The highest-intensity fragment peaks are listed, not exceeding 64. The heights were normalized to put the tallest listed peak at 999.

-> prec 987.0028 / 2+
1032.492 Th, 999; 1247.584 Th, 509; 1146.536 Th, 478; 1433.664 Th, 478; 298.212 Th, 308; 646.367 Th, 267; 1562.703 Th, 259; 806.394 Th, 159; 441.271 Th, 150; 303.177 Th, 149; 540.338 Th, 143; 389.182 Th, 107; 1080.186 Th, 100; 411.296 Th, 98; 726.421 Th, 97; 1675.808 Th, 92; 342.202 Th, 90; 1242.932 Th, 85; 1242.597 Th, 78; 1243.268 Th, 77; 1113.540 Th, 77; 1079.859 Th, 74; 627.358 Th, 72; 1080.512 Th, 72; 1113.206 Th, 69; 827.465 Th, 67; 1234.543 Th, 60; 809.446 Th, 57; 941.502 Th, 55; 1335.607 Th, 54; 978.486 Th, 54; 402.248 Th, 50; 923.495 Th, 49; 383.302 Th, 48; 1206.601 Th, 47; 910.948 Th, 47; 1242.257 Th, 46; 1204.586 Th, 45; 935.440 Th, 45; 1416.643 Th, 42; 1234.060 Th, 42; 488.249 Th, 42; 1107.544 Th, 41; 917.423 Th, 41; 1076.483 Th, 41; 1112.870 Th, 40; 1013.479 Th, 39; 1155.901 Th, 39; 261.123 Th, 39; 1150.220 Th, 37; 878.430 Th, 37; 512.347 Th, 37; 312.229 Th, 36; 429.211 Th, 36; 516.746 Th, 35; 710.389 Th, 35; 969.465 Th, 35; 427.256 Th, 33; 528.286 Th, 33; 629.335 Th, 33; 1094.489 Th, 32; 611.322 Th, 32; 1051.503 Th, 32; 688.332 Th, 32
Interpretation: VVVLEWTNPEC(cam)PFVQR (almost certain, 99%)
Modified residues: carbamidomethylation on C11
Formula: C90H137N23O25S
Theoretical neutral mass: 1971.9877 Da
Share of listed intensity explained: 71%
Source protein: Thioredoxin domain-containing protein (MXAN_0290, Q1DFK3)
Position in protein: 51-66
Organism: Myxococcus xanthus
Residues whose order the peaks leave open: P12-F13, Q15-R16
Ion assignments:
* 303.177 = y2
* 402.248 = y3
* 646.367 = y5
* 806.394 = y6
* 935.440 = y7
* 1032.492 = y8
* 516.746 = y8^2+
* 1146.536 = y9
* 1247.584 = y10
* 1433.664 = y11
* 1562.703 = y12
* 298.212 = b3
* 411.296 = b4
* 540.338 = b5
* 726.421 = b6
* 827.465 = b7
* 941.502 = b8
* 629.335 = y5-NH3
* 917.423 = y7-H2O
* 1416.643 = y11-NH3
* 923.495 = b8-H2O
* 383.302 = a4
* 512.347 = a5
* 978.486 = parent-NH3^2+
* 312.229 = internal VVL
* 342.202 = internal VLE
* 429.211 = internal LEW
* 441.271 = internal VVLE

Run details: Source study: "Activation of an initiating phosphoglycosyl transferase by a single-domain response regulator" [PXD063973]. The sample was sourced from Myxococcus xanthus DK 1622. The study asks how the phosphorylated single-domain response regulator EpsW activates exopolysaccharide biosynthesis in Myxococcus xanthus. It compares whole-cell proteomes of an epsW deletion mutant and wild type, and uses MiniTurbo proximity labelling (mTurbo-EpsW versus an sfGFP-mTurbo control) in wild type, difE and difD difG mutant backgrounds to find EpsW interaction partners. Experimental condition: strain: DK1622 background; material: cells. The digest was prepared with trypsin. The measurements used Orbitrap Exploris 480 as the mass spectrometer and HCD for fragmentation.